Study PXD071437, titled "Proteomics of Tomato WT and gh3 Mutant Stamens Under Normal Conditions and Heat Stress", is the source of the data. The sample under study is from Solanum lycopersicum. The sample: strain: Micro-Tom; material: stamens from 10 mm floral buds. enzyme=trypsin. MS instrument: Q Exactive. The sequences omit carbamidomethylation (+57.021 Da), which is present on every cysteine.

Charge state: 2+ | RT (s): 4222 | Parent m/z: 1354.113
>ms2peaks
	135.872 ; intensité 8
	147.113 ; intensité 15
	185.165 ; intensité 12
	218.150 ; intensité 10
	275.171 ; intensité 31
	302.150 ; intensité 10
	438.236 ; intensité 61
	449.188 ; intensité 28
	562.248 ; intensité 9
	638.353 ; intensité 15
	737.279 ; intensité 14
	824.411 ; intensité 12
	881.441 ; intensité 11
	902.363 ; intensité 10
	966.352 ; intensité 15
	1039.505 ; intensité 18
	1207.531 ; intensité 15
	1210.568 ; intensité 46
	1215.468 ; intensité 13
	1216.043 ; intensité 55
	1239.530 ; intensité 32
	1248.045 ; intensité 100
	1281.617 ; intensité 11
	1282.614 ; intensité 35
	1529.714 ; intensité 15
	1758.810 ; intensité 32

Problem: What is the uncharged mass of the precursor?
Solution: Applying (m/z − 1.00728) × 2 yields 2706.211 Da.

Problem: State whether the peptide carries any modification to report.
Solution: Affirmative: oxidation on M6.

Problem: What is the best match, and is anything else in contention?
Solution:
  VIPGFM[+15.9949]CQGGDFTAGNGTGGESIYGAK: secure

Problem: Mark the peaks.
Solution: y1 +K at 147.113; y2 +A at 218.150; y3 +G at 275.171; y4 +Y at 438.236; y6 +SI at 638.353; y8 +GE at 824.411; y9 +G at 881.441; y11 +GT at 1039.505; y13 +GN at 1210.568; y14 +A at 1281.617; y16 +FT at 1529.714; y19 +GGD at 1758.810; y25²⁺ at 1248.045; y25-CH4SO²⁺ at 1216.043; y25-NH3²⁺ at 1239.530; a2 at 185.165; internal PGF at 302.150; internal PGFM[+15.9949] at 449.188; internal PGFM[+15.9949]CQ at 737.279

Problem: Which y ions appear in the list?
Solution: y1, y2, y3, y4, y6, y8, y9, y11, y13, y14, y16, y19 and y25.